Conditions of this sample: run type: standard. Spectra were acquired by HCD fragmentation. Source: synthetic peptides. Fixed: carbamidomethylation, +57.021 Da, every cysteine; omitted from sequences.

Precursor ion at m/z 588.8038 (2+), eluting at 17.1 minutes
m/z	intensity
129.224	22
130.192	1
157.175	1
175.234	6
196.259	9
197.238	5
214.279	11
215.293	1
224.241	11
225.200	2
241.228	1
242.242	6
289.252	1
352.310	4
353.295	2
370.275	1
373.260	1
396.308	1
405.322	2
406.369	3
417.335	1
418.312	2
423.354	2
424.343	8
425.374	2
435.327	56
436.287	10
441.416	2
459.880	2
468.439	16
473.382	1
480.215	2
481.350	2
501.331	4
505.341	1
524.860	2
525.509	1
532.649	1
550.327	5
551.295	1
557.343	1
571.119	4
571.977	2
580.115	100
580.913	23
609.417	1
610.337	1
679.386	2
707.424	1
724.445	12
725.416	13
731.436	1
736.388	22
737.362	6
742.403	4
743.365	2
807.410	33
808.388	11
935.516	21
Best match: QLKAGEDPYR
Conf.: possible, 60%
Other contenders: other - possible, 40%
Peak identities: none